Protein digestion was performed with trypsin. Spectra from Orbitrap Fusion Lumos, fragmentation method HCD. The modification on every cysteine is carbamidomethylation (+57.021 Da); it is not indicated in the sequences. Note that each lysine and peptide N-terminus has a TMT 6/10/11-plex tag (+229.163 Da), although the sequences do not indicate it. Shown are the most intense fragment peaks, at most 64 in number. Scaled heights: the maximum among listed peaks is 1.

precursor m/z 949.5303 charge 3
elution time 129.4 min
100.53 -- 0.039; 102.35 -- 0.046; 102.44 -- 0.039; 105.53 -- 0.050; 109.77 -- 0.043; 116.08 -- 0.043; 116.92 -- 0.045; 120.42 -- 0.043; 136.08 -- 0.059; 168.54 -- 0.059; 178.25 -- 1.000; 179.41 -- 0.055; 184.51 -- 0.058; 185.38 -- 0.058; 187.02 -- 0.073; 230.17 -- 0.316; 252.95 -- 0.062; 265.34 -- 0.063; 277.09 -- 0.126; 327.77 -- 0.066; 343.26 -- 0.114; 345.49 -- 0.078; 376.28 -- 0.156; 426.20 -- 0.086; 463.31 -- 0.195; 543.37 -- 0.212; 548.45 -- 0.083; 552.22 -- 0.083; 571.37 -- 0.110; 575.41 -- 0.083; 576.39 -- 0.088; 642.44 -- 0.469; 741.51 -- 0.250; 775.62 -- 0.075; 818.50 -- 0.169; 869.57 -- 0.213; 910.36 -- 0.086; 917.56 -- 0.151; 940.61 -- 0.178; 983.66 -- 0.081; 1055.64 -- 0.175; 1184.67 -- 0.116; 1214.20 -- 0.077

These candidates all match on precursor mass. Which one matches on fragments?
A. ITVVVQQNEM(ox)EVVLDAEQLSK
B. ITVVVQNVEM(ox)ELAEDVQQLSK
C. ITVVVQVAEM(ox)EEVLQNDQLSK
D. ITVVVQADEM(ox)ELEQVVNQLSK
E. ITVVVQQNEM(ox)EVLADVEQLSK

The answer is D, ITVVVQADEM(ox)ELEQVVNQLSK. How many b and y ions does each candidate match? 8 for A, 8 for B, 8 for C, 13 for D and 8 for E.

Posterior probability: 0.99
Peak identities: 376.28 y1 | 463.31 y2 | 576.39 y3 | 818.50 y5 | 917.56 y6 | 343.26 b1 | 543.37 b3 | 642.44 b4 | 741.51 b5 | 869.57 b6 | 940.61 b7 | 1055.64 b8 | 1184.67 b9 | 277.09 internal-EM(ox) | 230.17 intact tag